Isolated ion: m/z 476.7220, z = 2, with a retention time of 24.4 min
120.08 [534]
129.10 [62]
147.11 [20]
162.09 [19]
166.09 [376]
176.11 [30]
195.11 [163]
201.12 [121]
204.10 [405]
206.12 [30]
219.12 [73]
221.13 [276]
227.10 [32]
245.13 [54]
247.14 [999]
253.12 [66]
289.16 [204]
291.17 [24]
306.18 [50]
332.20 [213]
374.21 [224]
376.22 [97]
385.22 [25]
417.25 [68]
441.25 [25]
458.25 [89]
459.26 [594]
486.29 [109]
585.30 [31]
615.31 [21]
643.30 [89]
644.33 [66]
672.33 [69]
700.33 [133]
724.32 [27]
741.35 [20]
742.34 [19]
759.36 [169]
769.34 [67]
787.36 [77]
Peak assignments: y1 +F at 166.09 | y2 +S at 253.12 | y6 at 724.32 | b3 +DIR at 385.22 | b5 +EE at 643.30 | b6 +G at 700.33 | b7 +S at 787.36 | b7-H2O at 769.34 | a2 at 201.12 | a5 at 615.31 | a6 at 672.33 | a7 at 759.36 | imm. F at 120.08
Leading candidate: DIREEGSF, probability 0.98
Chemical formula: C40H61N11O16 | Bond coverage: 5 of 7 | Order not shown by the fragments: D1-I2

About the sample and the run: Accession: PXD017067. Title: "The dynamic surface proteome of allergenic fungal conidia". Sample conditions: material: resting conidia. Proteolysis was carried out with trypsin. Spectrometer: Q Exactive.